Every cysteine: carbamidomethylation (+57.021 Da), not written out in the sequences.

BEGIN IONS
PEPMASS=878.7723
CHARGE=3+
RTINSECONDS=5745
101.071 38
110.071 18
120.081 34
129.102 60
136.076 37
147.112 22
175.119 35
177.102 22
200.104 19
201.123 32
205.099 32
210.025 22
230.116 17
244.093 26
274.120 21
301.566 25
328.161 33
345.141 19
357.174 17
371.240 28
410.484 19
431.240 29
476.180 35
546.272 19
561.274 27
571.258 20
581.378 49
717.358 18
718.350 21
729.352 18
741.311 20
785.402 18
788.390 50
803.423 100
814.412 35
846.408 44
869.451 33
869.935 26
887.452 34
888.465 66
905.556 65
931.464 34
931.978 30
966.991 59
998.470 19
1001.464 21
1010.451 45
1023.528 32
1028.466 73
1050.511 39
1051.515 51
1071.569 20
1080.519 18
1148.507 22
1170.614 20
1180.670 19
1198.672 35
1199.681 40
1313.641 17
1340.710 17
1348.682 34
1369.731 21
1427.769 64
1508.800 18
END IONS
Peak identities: 803.423 is y6-H2O; 129.102 is y1-H2O; 966.991 is y16^2; 101.071 is imm. Q; 136.076 is imm. Y; 476.180 is b4; 120.081 is imm. F; 931.464 is y15^2; 328.161 is QAQ internal; 1023.528 is y17^2; 205.099 is a2; 431.240 is y3; 147.112 is y1; 1369.731 is y11; 571.258 is b5-H2O; 1071.569 is y8; 546.272 is y4; 345.141 is TQD internal; 110.071 is imm. H; 357.174 is QDL internal
Match: MTQDLIASNYQAQVHIFKDFHK
Certainty: probable, 90%
Modifications: none
Molecular formula: C119H180N32O34S
Precursor error: -4.2 ppm
Backbone bonds with an ion: 9 of 21

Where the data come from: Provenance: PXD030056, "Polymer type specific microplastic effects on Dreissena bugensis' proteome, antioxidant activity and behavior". In terms of species, the sample is from Dreissena rostriformis bugensis. Experimental condition: material: digestive gland. Digestion: trypsin. The peptides were measured on Q Exactive HF-X.